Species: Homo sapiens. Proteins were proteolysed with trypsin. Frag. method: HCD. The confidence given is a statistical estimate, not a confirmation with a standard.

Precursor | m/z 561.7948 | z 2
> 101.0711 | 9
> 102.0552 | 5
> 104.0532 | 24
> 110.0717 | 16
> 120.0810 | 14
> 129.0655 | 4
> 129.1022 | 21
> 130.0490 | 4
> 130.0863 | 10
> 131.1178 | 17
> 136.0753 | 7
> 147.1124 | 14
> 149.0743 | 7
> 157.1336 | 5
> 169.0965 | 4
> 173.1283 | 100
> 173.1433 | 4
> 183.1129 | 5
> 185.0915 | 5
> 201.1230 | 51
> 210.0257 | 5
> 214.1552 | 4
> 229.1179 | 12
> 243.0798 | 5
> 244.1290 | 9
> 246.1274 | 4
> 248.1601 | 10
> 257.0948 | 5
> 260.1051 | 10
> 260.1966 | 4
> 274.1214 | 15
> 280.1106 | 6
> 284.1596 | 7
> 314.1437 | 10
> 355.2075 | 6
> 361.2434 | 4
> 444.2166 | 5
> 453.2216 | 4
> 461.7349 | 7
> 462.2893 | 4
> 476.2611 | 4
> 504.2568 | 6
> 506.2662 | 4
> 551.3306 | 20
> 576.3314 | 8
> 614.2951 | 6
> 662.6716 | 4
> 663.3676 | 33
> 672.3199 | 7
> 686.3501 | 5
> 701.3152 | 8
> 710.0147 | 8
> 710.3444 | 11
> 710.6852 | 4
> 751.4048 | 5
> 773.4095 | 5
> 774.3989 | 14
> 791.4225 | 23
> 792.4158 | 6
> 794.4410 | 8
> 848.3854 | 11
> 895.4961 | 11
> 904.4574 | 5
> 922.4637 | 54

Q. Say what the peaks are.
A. y1+ +K at 147.1124; y2+ +T at 248.1601; y3+ +L at 361.2434; y4+ +T at 462.2893; y5+ +N at 576.3314; y6+ +S at 663.3676; y7+ +Q at 791.4225; y8+ +M at 922.4637; y8++ at 461.7349; b2+ +SI at 201.1230; y1-H2O+ at 129.1022; y1-NH3+ at 130.0863; y7-H2O+ at 773.4095; y7-NH3+ at 774.3989; y8-H2O+ at 904.4574; y8-NH3++ at 453.2216; b2-H2O+ at 183.1129; a2+ at 173.1283; internal-MQ at 260.1051; imm Q at 101.0711; imm M at 104.0532

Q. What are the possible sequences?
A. SIMQSNTLTK
P(correct): 99%

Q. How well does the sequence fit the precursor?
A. The error is 0.0 ppm relative to the theoretical m/z of 561.7948.

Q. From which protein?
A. Serine/threonine-protein kinase MRCK beta (CDC42BPB, Q9Y5S2), residues 417 to 426.

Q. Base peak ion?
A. The ion a2+ accounts for m/z 173.1283: the first 2 residues (SI), charge 1+, minus CO.